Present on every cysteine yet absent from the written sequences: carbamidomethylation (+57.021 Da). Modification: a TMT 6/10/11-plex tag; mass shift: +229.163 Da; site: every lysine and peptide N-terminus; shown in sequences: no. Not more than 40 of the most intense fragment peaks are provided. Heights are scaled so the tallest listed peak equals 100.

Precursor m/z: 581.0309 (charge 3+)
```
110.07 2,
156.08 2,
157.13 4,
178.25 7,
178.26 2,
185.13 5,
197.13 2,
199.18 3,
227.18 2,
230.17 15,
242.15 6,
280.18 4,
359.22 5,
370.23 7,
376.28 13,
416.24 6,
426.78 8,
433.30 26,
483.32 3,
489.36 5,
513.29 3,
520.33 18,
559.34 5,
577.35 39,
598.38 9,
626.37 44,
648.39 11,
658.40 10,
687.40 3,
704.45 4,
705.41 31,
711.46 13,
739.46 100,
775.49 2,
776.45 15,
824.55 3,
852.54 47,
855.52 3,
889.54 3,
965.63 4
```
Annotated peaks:
- 376.28: y1 +K
- 433.30: y2 +G
- 520.33: y3 +S
- 577.35: y4 +G
- 648.39: y5 +A
- 705.41: y6 +G
- 776.45: y7 +A
- 889.54: y8 +L
- 359.22: b1 +E
- 416.24: b2 +G
- 513.29: b3 +P
- 626.37: b4 +L
- 739.46: b5 +L
- 852.54: b6 +I
- 965.63: b7 +L
- 559.34: y4-H2O
- 280.18: y4-H2O^2
- 687.40: y6-H2O
- 598.38: a4
- 711.46: a5
- 824.55: a6
- 157.13: internal-LA-CO
- 185.13: internal-LA
- 199.18: internal-LL-CO
- 227.18: internal-LL
- 242.15: internal-LAG
- 230.17: tag ion
Putative peptide: EGPLLILAGAGSGK
Chance of being right: 99%
Modifications: only the fixed ones; Chemical formula: C73[13C]8H139N17[15N]2O22; Theoretical neutral mass: 1740.0551 Da; From protein: ATP-dependent DNA helicase (Dhaf_1514, B8FP41); Location: 19-32; Protein's organism: Desulfitobacterium hafniense; Neutral mass: 1740.071 Da; Order not shown by the fragments: none

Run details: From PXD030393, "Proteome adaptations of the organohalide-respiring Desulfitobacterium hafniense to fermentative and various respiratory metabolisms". The sample material stems from Desulfitobacterium hafniense DCB-2. Recorded for this sample: strain: DCB-2; material: cells; extract: OFF-Gel peptide fraction; fraction: 05. Cleavage enzyme: trypsin. Measured on Orbitrap Fusion Lumos (HCD).